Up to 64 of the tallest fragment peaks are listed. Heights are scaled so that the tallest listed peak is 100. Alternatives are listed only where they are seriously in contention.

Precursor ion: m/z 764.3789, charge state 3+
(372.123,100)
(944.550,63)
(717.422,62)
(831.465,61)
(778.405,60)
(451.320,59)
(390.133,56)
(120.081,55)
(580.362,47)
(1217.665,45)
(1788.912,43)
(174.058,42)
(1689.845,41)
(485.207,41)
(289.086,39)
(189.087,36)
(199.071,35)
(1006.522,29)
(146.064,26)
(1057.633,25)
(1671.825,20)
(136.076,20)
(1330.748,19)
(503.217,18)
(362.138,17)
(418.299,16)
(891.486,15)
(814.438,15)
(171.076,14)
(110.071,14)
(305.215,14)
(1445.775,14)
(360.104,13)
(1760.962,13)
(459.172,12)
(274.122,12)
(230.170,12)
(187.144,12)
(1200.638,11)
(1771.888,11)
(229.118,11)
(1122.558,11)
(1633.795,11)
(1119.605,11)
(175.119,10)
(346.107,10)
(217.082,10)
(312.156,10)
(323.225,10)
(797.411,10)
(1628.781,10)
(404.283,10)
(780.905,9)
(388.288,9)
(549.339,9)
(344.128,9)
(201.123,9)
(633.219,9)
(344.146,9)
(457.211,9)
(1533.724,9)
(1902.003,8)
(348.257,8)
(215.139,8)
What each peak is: [(451.320, "y1"), (580.362, "y2"), (717.422, "y3"), (831.465, "y4"), (944.550, "y5"), (1057.633, "y6"), (1217.665, "y7"), (1330.748, "y8"), (1445.775, "y9"), (780.905, "y10²⁺"), (1689.845, "y11"), (1788.912, "y12"), (1902.003, "y13"), (174.058, "b1"), (289.086, "b2"), (390.133, "b3"), (503.217, "b4"), (814.438, "y4-NH3"), (1200.638, "y7-NH3"), (1671.825, "y11-H2O"), (1771.888, "y12-NH3"), (372.123, "b3-H2O"), (485.207, "b4-H2O"), (146.064, "a1"), (362.138, "a3"), (187.144, "TL-CO internal"), (189.087, "DT-CO internal"), (199.071, "DT-H2O internal"), (201.123, "VE-CO internal"), (215.139, "TL internal"), (217.082, "DT internal"), (229.118, "VE internal"), (274.122, "IC[Carbamidomethyl] internal"), (344.146, "VED internal"), (360.104, "EDD internal"), (459.172, "VEDD internal"), (110.071, "imm H"), (305.215, "tag ion")]
Peptide: [Acetyl]-MDTLVEDDIC[Carbamidomethyl]ILNHEK[TMTpro], 99%
Explained intensity: 73%; Bond coverage: 15 of 15; Source protein: 5-azacytidine-induced protein 2 (Azi2, Q4KMA0); Species: Rattus norvegicus; Neutral mass: 2290.115 Da

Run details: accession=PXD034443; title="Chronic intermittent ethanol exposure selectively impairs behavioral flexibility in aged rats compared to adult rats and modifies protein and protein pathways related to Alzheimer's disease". The biological source of the sample is Rattus norvegicus. The sample: material: hippocampus; time: young adult (8 weeks old at start); tmt mix: ethanol gavage and water gavage rats; fraction: 10. Digestion of the proteins employed trypsin. Measurements were performed with Q Exactive HF as the instrument.